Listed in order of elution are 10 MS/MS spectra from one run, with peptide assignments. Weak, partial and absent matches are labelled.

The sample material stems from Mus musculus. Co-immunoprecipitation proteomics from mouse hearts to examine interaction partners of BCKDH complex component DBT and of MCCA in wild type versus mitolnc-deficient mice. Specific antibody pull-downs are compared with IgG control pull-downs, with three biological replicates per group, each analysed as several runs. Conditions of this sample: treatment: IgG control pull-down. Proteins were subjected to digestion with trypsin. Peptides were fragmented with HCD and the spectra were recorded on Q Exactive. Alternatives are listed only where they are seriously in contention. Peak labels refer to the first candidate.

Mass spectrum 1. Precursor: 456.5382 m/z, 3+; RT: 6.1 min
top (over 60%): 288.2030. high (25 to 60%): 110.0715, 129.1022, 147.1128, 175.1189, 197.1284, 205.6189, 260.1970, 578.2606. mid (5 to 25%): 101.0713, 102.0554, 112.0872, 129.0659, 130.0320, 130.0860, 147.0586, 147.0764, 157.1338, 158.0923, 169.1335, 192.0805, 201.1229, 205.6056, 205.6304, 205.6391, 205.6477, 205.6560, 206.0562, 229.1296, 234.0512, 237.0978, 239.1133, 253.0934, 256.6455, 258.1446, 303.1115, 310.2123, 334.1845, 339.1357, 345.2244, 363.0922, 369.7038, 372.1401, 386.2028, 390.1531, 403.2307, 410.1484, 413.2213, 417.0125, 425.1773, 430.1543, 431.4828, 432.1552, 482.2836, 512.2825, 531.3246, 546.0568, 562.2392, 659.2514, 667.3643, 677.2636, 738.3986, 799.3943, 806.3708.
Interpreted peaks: immonium Q at 101.0713, immonium E at 102.0554, immonium H at 110.0715, y1-H2O at 129.1022, y1-NH3 at 130.0860, y1 at 147.1128, b4-H2O++ at 237.0978, b2 at 253.0934, y2-H2O at 258.1446, b6++ at 339.1357, b3-H2O at 372.1401, y3-H2O at 386.2028, b3 at 390.1531, int HTAD at 425.1773, int C[Propionamide]QE at 432.1552, b5 at 562.2392, y4 at 578.2606, b6-H2O at 659.2514, b6 at 677.2636, y6 at 806.3708
Leading candidate: DHHTADLC[Propionamide]QEK 0.75

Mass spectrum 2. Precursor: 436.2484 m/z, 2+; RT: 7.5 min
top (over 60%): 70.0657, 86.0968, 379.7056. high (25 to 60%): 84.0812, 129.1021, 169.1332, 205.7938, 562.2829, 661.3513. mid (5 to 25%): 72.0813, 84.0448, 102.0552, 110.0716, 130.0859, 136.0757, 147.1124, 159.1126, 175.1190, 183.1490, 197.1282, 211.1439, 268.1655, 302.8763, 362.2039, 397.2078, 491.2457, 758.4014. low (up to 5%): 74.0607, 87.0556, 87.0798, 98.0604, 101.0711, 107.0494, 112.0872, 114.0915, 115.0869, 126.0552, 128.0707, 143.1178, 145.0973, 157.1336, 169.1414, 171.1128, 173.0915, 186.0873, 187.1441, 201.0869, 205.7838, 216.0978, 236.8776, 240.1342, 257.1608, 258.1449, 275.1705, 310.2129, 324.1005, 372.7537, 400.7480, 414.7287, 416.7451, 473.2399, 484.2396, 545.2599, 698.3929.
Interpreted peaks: immonium P at 70.0657, immonium V at 72.0813, immonium Q-NH3 at 84.0448, immonium K-NH3 at 84.0812, immonium L/I at 86.0968, immonium Q at 101.0711, y1-H2O at 129.1021, y1-NH3 at 130.0859, int VA-CO at 143.1178, y1 at 147.1124, int PV-CO at 169.1332, int VA at 171.1128, int AQ[Deamidated]-CO at 173.0915, a2 at 183.1490, int PV at 197.1282, int AQ[Deamidated] at 201.0869, b2 at 211.1439, int SQ at 216.0978, y2-H2O at 257.1608, y2-NH3 at 258.1449, int PVA at 268.1655, y2 at 275.1705, b3 at 310.2129, y3 at 362.2039, y7++ at 379.7056, int PVAQ[Deamidated] at 397.2078, y4-H2O at 473.2399, int PVAQ[Deamidated]S at 484.2396, y4 at 491.2457, y5-NH3 at 545.2599, y5 at 562.2829, y6 at 661.3513, y7 at 758.4014
Leading candidate: LPVAQ[Deamidated]SQK 0.99
Precursor error: +1.3 ppm
Source protein: MICOS complex subunit Mic60 (Immt, Q8CAQ8)
Residues whose order the peaks leave open: none

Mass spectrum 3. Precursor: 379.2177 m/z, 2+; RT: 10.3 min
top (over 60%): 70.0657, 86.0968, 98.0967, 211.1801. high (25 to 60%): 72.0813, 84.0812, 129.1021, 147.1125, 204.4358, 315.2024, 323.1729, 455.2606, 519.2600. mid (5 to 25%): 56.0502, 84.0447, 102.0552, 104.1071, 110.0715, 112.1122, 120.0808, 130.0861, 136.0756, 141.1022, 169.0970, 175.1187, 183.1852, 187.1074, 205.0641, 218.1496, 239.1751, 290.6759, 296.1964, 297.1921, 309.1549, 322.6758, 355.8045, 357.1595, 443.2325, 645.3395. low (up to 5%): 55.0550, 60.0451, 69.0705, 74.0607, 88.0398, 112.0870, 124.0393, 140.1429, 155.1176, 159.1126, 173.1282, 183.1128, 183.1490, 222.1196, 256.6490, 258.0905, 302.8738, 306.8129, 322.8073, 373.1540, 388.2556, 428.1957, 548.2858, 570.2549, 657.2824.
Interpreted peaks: immonium P at 70.0657, immonium V at 72.0813, immonium K-NH3 at 84.0812, immonium L/I at 86.0968, a1 at 112.1122, y1-H2O at 129.1021, y1-NH3 at 130.0861, int PA-CO at 141.1022, y1 at 147.1125, int PA at 169.0970, int GM[Oxidation] at 205.0641, a2 at 211.1801, y2 at 218.1496, b2 at 239.1751, b3 at 296.1964, y3-H2O at 297.1921, y3 at 315.2024, int GM[Oxidation]PA at 373.1540, b4 at 443.2325, y5-CH4SO at 455.2606, y5 at 519.2600
Leading candidate: [Delta:H(2)C(2)]-LVGM[Oxidation]PAK 0.90
Precursor error: +0.6 ppm
Source protein: Stress-70 protein, mitochondrial (Hspa9, P38647)
Residues whose order the peaks leave open: L1-V2

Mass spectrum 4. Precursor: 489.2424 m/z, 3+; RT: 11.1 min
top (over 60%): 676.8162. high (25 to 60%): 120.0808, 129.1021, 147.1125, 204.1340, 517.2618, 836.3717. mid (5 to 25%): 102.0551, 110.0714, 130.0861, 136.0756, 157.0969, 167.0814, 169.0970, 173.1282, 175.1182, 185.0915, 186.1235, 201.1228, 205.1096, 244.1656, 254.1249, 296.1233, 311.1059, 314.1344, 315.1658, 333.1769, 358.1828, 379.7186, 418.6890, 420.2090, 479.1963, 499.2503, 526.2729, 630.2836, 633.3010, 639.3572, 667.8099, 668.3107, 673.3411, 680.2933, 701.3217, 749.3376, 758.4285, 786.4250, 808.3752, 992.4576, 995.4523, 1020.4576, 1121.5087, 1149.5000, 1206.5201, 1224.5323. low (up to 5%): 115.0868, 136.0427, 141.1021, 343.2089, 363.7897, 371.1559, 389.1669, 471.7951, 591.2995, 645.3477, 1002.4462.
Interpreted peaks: immonium E at 102.0551, immonium F at 120.0808, y1-H2O at 129.1021, y1-NH3 at 130.0861, int PA-CO at 141.1021, y1 at 147.1125, int PS-CO at 157.0969, int PS-H2O at 167.0814, int PA at 169.0970, a2 at 173.1282, int PS at 185.0915, y2-H2O at 186.1235, b2 at 201.1228, y2 at 204.1340, int PSE-H2O at 296.1233, int FM[Dioxidation] at 311.1059, int PSE at 314.1344, b3 at 315.1658, y3 at 333.1769, int SNR at 358.1828, int PSEG at 371.1559, y4 at 420.2090, int PAFM[Dioxidation] at 479.1963, y5-H2O at 499.2503, y5 at 517.2618, y11++ at 633.3010, b6 at 639.3572, y12-H2O++ at 667.8099, y12-H2O++ isotope at 668.3107, y12++ at 676.8162, y6 at 680.2933, a7 at 758.4285, b7 at 786.4250, y9 at 995.4523
Leading candidate: ISNRPAFM[Dioxidation]PSEGK 0.90
Precursor error: +1.5 ppm
Source protein: Alpha-actinin-2 (Actn2, Q9JI91)
Residues whose order the peaks leave open: P5-A6

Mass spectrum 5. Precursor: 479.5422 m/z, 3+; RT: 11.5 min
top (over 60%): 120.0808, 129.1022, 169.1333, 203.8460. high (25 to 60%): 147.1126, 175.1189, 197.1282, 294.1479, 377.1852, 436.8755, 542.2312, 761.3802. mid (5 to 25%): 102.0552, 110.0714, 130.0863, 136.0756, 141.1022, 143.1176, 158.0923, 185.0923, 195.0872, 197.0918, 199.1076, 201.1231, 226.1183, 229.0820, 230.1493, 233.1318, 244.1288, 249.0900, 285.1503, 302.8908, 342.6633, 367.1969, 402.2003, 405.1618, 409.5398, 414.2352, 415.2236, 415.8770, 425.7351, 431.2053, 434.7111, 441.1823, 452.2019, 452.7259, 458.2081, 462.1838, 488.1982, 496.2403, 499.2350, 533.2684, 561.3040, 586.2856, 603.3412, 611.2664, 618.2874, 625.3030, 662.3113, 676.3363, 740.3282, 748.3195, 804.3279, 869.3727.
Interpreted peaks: immonium E at 102.0552, immonium F at 120.0808, y1-H2O at 129.1022, y1-NH3 at 130.0863, y1 at 147.1126, b2-CH4SO at 197.1282, a2 at 233.1318, y3 at 441.1823, precursor-CH4SO+++ at 458.2081, y4 at 542.2312, b6 at 748.3195, y6 at 804.3279
Leading candidate: M[Oxidation]LDKEDFTMM[Dioxidation]K 0.45; else M[Oxidation]LDKEDFTM[Dioxidation]MK 0.30
Same sequence; the site is what is uncertain.

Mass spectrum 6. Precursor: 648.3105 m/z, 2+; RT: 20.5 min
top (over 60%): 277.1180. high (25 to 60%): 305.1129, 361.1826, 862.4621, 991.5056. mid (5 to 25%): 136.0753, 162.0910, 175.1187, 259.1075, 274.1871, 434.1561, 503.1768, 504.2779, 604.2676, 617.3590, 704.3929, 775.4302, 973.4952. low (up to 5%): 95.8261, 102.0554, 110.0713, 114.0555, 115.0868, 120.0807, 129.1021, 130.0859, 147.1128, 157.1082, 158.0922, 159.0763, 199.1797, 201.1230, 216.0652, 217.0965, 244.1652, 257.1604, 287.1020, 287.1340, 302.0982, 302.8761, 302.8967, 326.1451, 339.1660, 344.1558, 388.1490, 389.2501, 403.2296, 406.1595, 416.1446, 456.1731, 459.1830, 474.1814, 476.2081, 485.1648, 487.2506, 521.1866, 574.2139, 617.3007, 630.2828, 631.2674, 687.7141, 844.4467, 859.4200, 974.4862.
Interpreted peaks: immonium E at 102.0554, a1 at 114.0555, immonium Y at 136.0753, y1-H2O at 157.1082, y1-NH3 at 158.0922, int SA at 159.0763, y1 at 175.1187, int SL at 201.1230, y2-NH3 at 257.1604, y2 at 274.1871, a2 at 277.1180, b2-H2O at 287.1020, b2 at 305.1129, y3 at 403.2296, a3 at 406.1595, b3-H2O at 416.1446, b3 at 434.1561, y4-NH3 at 487.2506, b4-H2O at 503.1768, y4 at 504.2779, b4 at 521.1866, b5-H2O at 574.2139, y5 at 617.3590, y6 at 704.3929, y7 at 775.4302, y8-H2O at 844.4467, y8 at 862.4621, y9-H2O at 973.4952, y9-NH3 at 974.4862, y9 at 991.5056
Leading candidate: [Delta:H(2)C(2)]-DYESASLTEVR 0.75

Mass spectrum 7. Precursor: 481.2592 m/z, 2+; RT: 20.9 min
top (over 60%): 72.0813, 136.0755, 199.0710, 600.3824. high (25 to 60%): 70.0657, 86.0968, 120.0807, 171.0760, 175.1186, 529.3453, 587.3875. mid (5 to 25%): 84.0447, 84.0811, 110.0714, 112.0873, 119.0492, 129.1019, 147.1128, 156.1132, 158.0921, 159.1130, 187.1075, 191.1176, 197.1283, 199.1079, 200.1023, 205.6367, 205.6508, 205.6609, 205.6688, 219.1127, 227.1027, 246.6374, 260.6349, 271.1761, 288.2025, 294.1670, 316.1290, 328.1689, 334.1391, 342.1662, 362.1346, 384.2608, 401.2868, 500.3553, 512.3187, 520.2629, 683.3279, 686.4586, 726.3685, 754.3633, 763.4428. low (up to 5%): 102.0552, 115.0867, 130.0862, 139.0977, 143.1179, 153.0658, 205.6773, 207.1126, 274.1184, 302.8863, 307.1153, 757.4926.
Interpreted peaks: immonium Q-NH3 at 84.0447, immonium L/I at 86.0968, immonium R-NH3 at 112.0873, immonium Y at 136.0755, y1-NH3 at 158.0921, a2 at 171.0760, y1 at 175.1186, b2 at 199.0710, int AQ at 200.1023, y2-NH3 at 271.1761, y2 at 288.2025, a3 at 334.1391, b3 at 362.1346, y3-NH3 at 384.2608, y3 at 401.2868, y4-NH3 at 512.3187, y4 at 529.3453, y5 at 600.3824, y6 at 763.4428
Leading candidate: [Delta:H(2)C(2)]-DGYAQILR 0.85
Precursor error: +1.0 ppm
Source protein: Aconitate hydratase, mitochondrial (Aco2, Q99KI0)
Residues whose order the peaks leave open: D1-G2

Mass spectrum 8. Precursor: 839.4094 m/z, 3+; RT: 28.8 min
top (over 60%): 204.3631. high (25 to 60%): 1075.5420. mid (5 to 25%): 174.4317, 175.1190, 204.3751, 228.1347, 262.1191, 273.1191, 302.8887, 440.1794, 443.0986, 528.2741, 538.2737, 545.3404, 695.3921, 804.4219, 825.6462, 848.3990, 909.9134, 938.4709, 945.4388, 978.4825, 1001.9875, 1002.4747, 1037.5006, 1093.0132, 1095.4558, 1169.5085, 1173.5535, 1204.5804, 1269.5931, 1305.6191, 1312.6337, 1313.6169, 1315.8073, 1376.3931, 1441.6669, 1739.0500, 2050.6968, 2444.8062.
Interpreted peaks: nothing assigned
Leading candidate: none found

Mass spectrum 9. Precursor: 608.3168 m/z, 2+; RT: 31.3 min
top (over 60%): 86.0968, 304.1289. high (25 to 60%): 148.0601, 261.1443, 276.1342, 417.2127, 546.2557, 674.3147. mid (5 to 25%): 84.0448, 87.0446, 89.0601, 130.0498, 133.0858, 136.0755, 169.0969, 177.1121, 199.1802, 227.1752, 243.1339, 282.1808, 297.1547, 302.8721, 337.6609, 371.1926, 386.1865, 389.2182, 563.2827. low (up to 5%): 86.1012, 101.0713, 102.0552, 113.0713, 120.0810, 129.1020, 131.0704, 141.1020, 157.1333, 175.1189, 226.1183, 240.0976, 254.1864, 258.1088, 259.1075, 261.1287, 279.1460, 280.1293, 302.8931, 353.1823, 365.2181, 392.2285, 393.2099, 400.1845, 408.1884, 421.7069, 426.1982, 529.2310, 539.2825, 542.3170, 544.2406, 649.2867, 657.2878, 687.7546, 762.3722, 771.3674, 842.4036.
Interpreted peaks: immonium E-H2O at 84.0448, immonium L/I at 86.0968, immonium Q at 101.0713, immonium E at 102.0552, a1 at 113.0713, y1-H2O at 130.0498, immonium Y at 136.0755, int PA-CO at 141.1020, y1 at 148.0601, int PA at 169.0969, int IL-CO at 199.1802, int QP at 226.1183, int IL at 227.1752, int EQ-H2O at 240.0976, y2-H2O at 243.1339, int EQ at 258.1088, y2 at 261.1443, a2 at 276.1342, int PAI at 282.1808, int QPA at 297.1547, b2 at 304.1289, int LEQ-H2O at 353.1823, int LEQ at 371.1926, a3 at 389.2182, b3-NH3 at 400.1845, b3 at 417.2127, int EQPA at 426.1982, b4-NH3 at 529.2310, y5 at 542.3170, b4 at 546.2557, b5-NH3 at 657.2878, b5 at 674.3147, b6 at 771.3674, b7 at 842.4036
Leading candidate: [Delta:H(2)C(2)]-NYLEQPAILE 0.80

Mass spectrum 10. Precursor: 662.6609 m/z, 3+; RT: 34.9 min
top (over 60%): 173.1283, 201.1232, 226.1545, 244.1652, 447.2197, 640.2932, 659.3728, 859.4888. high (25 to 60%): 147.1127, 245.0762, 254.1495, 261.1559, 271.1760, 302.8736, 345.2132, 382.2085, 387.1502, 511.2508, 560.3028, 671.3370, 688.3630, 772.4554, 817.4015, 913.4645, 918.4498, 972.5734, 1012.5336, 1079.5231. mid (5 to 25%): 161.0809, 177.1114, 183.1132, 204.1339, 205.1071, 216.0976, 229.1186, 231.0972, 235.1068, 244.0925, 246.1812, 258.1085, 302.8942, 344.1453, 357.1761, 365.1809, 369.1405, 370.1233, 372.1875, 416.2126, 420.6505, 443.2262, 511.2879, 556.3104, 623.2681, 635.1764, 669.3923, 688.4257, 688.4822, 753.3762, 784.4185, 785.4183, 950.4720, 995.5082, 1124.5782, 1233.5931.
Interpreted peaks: y1 at 147.1127, y2 at 204.1339, a2 at 226.1545, int GEG at 244.0925, b2 at 254.1495, y3 at 261.1559, int LGEG at 357.1761, b3-NH3 at 365.1809, int QEE-H2O at 369.1405, y4-H2O at 372.1875, b3 at 382.2085, int QEE at 387.1502, y5 at 447.2197, b4 at 511.2508, y6 at 560.3028, b5-NH3 at 623.2681, b5 at 640.2932, y7-NH3 at 671.3370, y7 at 688.3630, b6 at 753.3762, y8 at 817.4015, y9 at 918.4498, y12 at 1233.5931
Leading candidate: [Delta:H(2)C(2)]-NLQEEISDLTEQLGEGGK 0.85
Precursor error: +1.0 ppm
Source protein: Myosin-6 (Myh6, Q02566)
Residues whose order the peaks leave open: N1-L2, S7-L9, G14-E15